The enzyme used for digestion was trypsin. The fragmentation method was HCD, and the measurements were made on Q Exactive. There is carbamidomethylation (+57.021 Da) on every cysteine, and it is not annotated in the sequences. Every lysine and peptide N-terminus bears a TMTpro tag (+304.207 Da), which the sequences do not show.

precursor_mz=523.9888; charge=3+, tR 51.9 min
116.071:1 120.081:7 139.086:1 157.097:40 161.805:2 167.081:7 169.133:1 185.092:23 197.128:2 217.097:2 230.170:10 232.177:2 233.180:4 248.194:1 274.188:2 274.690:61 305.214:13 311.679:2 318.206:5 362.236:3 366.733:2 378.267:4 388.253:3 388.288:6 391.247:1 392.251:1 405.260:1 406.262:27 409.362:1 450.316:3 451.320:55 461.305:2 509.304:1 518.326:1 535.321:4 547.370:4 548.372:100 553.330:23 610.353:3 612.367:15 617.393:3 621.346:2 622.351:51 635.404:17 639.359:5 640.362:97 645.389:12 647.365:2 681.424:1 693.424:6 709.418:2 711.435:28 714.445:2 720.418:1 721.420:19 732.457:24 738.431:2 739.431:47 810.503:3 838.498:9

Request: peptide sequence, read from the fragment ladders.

With a charge of 3+, the precursor at m/z 523.9888 amounts to 1568.945 Da as a neutral molecule.

y series read C-terminus first; origin at water plus a proton (19.018):
y1 451.320: +432.302 = K(+304.21)
y2 548.372: +97.052 = P
y3 635.404: +87.032 = S
y4 732.457: +97.053 = P
The last y ion falls 837.49 short of MH+, which corresponds to residues not identified by this step

b series, N-terminal end first, starting from the mass of a proton (1.007):
b1 406.262: +405.255 = T with the terminal +304.21
b2 553.330: +147.068 = F
b3 640.362: +87.032 = S
b4 739.431: +99.069 = V
b5 838.498: +99.067 = V

The peptide in the match is TFSVVPSPK, at 1568.942 Da by calculation.

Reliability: 0.99
Fragment assignments:
120.081	imm(F)
157.097	internal-PS-CO
167.081	internal-PS-H2O
169.133	internal-VP-CO
185.092	internal-PS
197.128	internal-VP
274.690	y2++
305.214	cleaved tag
318.206	y3++
366.733	y4++
378.267	a1
406.262	b1
451.320	y1
535.321	b2-H2O
548.372	y2
553.330	b2
612.367	a3
617.393	y3-H2O
622.351	b3-H2O
635.404	y3
640.362	b3
711.435	a4
714.445	y4-H2O
721.420	b4-H2O
732.457	y4
739.431	b4
810.503	a5
838.498	b5